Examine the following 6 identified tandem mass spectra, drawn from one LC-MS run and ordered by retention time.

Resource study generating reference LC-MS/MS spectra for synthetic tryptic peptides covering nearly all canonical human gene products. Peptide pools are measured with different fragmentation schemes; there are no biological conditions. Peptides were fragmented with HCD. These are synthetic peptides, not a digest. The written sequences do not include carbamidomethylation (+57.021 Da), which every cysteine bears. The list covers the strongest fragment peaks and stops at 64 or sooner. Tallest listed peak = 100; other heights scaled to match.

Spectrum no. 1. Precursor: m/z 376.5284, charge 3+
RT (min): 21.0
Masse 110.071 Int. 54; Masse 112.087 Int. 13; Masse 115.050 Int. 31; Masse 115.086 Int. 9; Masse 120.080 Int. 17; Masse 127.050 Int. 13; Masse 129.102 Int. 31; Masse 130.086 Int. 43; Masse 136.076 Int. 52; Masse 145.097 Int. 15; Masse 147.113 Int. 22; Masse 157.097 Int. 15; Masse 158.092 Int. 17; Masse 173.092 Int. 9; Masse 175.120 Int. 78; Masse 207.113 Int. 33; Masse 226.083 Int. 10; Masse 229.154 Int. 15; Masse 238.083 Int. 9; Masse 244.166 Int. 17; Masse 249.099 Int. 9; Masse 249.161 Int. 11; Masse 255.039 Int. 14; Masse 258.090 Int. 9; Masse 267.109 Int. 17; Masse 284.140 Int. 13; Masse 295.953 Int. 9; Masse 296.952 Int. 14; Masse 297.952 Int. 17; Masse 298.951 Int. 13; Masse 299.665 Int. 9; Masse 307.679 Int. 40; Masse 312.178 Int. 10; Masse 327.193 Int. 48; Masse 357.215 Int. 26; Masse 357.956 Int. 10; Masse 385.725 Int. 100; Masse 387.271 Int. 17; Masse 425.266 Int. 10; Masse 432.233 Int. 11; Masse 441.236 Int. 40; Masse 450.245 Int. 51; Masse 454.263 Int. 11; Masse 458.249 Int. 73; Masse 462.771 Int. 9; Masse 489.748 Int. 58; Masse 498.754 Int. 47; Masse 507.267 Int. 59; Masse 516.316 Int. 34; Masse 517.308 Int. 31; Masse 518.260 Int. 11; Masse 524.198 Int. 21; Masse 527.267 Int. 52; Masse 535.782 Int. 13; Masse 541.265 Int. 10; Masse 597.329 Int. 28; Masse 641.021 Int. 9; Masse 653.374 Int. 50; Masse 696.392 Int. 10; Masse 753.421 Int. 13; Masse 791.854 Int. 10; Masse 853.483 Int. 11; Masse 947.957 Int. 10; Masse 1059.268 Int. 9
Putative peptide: GGNEGVRPWR 0.99
Calculated monoisotopic mass: 1126.5632 Da | Error: +0.2 ppm | Order not fixed by the main ion series: P8-W9
Peak assignments: 112.09 [immonium R-NH3] | 115.05 [b(2)] | 129.10 [internal GV-CO] | 157.10 [internal GV] | 158.09 [y(1)-NH3] | 175.12 [y(1)] | 284.14 [internal PW] | 307.68 [y(4)++] | 357.22 [y(5)++] | 385.73 [y(6)++] | 441.24 [y(7)-H2O++] | 450.25 [y(7)++] | 458.25 [y(3)] | 498.75 [y(8)-NH3++] | 507.27 [y(8)++] | 527.27 [y(9)-NH3++] | 535.78 [y(9)++] | 597.33 [y(4)-NH3] | 696.39 [y(5)-NH3] | 753.42 [y(6)-NH3]

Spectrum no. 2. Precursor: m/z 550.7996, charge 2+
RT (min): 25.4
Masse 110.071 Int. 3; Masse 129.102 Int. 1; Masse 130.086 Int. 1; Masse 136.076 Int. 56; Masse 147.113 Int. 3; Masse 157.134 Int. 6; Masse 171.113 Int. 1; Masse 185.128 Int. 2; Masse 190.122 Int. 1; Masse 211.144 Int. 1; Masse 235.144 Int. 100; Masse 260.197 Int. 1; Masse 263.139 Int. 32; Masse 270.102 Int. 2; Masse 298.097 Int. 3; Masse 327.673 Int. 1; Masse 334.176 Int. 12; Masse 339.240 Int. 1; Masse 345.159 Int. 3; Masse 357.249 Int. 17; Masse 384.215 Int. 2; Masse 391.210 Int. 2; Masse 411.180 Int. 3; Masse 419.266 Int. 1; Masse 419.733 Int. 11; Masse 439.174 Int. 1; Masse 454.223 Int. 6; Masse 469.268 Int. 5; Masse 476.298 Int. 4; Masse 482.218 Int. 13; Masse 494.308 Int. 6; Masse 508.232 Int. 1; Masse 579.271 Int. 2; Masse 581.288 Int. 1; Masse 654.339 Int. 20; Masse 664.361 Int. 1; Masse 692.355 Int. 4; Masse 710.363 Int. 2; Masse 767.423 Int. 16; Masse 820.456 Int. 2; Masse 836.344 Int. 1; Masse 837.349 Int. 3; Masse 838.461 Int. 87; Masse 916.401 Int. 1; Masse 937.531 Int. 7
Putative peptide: YVAICHPLK 0.99
Calculated monoisotopic mass: 1099.5848 Da | Error: -0.2 ppm | Order not fixed by the main ion series: none
Peak assignments: 110.07 [immonium H] | 129.10 [y(1)-H2O] | 130.09 [y(1)-NH3] | 136.08 [immonium Y] | 147.11 [y(1)] | 157.13 [internal AI-CO] | 171.11 [internal VA] | 185.13 [internal AI] | 211.14 [internal PL] | 235.14 [a(2)] | 260.20 [y(2)] | 263.14 [b(2)] | 270.10 [internal CH-CO] | 298.10 [internal CH] | 327.67 [y(5)++] | 334.18 [b(3)] | 339.24 [y(3)-H2O] | 345.16 [internal AIC] | 357.25 [y(3)] | 384.22 [y(6)++] | 411.18 [internal ICH] | 419.73 [y(7)++] | 469.27 [y(8)++] | 476.30 [y(4)-H2O] | 482.22 [internal AICH] | 494.31 [y(4)] | 508.23 [internal ICHP] | 654.34 [y(5)] | 767.42 [y(6)] | 838.46 [y(7)] | 937.53 [y(8)]

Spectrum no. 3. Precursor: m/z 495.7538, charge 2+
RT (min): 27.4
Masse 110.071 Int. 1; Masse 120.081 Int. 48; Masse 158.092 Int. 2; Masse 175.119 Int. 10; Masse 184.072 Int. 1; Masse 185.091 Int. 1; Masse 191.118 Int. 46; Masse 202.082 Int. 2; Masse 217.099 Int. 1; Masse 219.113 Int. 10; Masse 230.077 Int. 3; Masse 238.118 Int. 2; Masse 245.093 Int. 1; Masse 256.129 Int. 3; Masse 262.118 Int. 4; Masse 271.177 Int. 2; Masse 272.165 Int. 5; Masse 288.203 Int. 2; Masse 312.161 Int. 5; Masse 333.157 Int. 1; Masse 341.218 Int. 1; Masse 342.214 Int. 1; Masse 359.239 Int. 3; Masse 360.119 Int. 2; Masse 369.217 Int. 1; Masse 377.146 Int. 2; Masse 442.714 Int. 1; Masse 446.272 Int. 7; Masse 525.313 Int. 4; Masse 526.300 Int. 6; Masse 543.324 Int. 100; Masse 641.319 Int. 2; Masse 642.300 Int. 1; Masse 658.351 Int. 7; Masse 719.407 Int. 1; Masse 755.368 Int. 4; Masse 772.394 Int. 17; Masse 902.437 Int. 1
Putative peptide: AFNDPSALR 0.99
Calculated monoisotopic mass: 989.4930 Da | Error: +0.0 ppm | Order not fixed by the main ion series: A1-F2
Peak assignments: 120.08 [immonium F] | 158.09 [y(1)-NH3] | 175.12 [y(1)] | 185.09 [internal PS] | 191.12 [a(2)] | 202.08 [internal ND-CO] | 219.11 [b(2)] | 230.08 [internal ND] | 238.12 [internal PSA-H2O] | 256.13 [internal PSA] | 262.12 [internal FN] | 271.18 [y(2)-NH3] | 272.17 [y(5)++] | 288.20 [y(2)] | 333.16 [b(3)] | 342.21 [y(3)-NH3] | 359.24 [y(3)] | 377.15 [internal FND] | 446.27 [y(4)] | 525.31 [y(5)-H2O] | 526.30 [y(5)-NH3] | 543.32 [y(5)] | 641.32 [y(6)-NH3] | 658.35 [y(6)] | 755.37 [y(7)-NH3] | 772.39 [y(7)] | 902.44 [y(8)-NH3]

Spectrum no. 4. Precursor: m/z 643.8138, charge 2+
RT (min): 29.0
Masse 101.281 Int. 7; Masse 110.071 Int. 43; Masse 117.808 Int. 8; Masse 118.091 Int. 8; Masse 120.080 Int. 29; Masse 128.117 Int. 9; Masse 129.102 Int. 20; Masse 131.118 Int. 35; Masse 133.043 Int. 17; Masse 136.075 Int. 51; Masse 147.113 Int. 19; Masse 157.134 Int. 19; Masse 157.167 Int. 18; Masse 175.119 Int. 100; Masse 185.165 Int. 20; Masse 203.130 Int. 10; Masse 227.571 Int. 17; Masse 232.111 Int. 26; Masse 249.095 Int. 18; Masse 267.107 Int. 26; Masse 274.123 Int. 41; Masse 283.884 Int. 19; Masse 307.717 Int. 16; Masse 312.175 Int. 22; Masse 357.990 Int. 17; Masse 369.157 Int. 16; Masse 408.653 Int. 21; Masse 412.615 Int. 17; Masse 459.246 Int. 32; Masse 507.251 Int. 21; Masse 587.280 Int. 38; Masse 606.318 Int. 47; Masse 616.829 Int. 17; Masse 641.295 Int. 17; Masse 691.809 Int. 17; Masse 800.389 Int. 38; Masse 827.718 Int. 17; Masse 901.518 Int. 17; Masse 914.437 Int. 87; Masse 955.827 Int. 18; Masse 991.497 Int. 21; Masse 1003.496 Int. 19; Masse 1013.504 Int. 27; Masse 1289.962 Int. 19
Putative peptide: LCVNGHFFHR 0.99
Calculated monoisotopic mass: 1285.6138 Da | Error: -0.6 ppm | Order not fixed by the main ion series: G5-H6
Peak assignments: 110.07 [immonium H] | 120.08 [immonium F] | 133.04 [immonium C(cam)] | 175.12 [y(1)] | 274.12 [b(2)] | 312.18 [y(2)] | 459.25 [y(3)] | 507.25 [y(8)++] | 587.28 [y(9)++] | 606.32 [y(4)] | 800.39 [y(6)] | 914.44 [y(7)] | 1013.50 [y(8)]

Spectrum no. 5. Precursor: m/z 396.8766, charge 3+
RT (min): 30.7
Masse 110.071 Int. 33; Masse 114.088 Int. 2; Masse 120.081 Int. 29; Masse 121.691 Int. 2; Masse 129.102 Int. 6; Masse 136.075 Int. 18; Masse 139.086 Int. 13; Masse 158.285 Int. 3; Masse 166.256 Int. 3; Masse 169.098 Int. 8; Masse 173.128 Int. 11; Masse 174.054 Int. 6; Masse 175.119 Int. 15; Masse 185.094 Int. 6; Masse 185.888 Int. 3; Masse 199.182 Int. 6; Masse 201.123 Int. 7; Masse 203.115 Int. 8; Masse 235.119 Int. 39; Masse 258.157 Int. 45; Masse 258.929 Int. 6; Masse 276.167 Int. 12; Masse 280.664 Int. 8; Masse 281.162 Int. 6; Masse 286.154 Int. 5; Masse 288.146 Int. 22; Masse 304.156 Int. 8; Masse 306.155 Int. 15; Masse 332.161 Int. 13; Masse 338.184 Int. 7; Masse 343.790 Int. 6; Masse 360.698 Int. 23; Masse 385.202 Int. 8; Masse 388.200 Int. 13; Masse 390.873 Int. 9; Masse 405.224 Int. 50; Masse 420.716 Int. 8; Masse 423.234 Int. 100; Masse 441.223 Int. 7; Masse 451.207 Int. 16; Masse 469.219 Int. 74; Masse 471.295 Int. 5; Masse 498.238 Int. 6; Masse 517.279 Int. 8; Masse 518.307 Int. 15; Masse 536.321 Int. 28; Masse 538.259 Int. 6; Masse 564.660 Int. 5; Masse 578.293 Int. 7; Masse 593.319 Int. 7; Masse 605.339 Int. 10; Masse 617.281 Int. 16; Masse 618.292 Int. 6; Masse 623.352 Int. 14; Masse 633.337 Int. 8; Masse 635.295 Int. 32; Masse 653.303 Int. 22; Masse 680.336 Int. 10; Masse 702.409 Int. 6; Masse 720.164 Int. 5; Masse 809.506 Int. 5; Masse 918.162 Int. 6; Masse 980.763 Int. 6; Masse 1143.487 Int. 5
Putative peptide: HPAYPSIFTR 0.99
Calculated monoisotopic mass: 1187.6087 Da | Error: -0.6 ppm | Order not fixed by the main ion series: H1-P2
Peak assignments: 110.07 [immonium H] | 120.08 [immonium F] | 136.08 [immonium Y] | 169.10 [internal PA] | 173.13 [internal SI-CO] | 175.12 [y(1)] | 185.09 [internal PS] | 201.12 [internal SI] | 203.12 [y(3)-H2O++] | 235.12 [b(2)] | 258.16 [y(2)-H2O] | 276.17 [y(2)] | 288.15 [b(3)-H2O] | 306.16 [b(3)] | 332.16 [internal PAY] | 390.87 [prec-H2O+++] | 405.22 [y(3)-H2O] | 423.23 [y(3)] | 441.22 [a(4)] | 451.21 [b(4)-H2O] | 469.22 [b(4)] | 517.28 [y(9)-H2O++] | 518.31 [y(4)-H2O] | 536.32 [y(4)] | 605.34 [y(5)-H2O] | 623.35 [y(5)] | 635.30 [b(6)-H2O] | 653.30 [b(6)]

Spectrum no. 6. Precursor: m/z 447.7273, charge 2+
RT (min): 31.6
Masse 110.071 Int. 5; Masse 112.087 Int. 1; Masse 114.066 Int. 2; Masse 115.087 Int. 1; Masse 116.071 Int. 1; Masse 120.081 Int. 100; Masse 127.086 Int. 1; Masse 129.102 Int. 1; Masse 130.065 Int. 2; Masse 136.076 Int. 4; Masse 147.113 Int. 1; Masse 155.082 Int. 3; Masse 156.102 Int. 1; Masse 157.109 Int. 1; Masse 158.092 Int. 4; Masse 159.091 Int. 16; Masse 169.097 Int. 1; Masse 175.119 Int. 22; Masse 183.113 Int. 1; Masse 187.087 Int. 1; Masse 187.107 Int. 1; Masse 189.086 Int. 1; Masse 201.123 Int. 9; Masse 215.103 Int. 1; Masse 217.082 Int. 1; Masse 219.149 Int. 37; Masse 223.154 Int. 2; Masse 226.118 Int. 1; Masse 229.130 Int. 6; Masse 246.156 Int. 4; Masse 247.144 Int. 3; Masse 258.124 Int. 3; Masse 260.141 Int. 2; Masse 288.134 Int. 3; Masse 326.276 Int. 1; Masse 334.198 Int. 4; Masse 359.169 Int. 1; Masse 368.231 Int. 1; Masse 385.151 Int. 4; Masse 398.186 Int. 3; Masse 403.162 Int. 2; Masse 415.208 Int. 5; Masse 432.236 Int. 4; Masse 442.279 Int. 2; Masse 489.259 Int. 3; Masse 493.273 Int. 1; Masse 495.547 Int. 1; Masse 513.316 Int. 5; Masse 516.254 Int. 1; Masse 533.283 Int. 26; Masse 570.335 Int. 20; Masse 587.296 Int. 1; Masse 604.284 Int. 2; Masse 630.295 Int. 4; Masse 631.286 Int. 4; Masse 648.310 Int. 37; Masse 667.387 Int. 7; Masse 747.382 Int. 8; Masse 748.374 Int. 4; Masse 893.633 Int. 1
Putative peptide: FVDTWAR 0.99
Calculated monoisotopic mass: 893.4396 Da | Error: +0.6 ppm | Order not fixed by the main ion series: none
Peak assignments: 112.09 [immonium R-NH3] | 120.08 [immonium F] | 157.11 [y(1)-H2O] | 158.09 [y(1)-NH3] | 159.09 [immonium W] | 175.12 [y(1)] | 187.11 [internal VD-CO] | 189.09 [internal DT-CO] | 215.10 [internal VD] | 217.08 [internal DT] | 219.15 [a(2)] | 246.16 [y(2)] | 247.14 [b(2)] | 258.12 [internal WA] | 260.14 [internal TW-CO] | 288.13 [internal TW] | 359.17 [internal TWA] | 385.15 [internal DTW-H2O] | 403.16 [internal DTW] | 415.21 [y(3)-NH3] | 432.24 [y(3)] | 516.25 [y(4)-NH3] | 533.28 [y(4)] | 630.30 [y(5)-H2O] | 631.29 [b(5)-H2O] | 648.31 [y(5)] | 747.38 [y(6)]
Probably co-isolated: DLPGAGPLR, 2+, precursor 448.25. Ions: 442.28 [y(4)] | 513.32 [y(5)] | 570.34 [y(6)] | 667.39 [y(7)]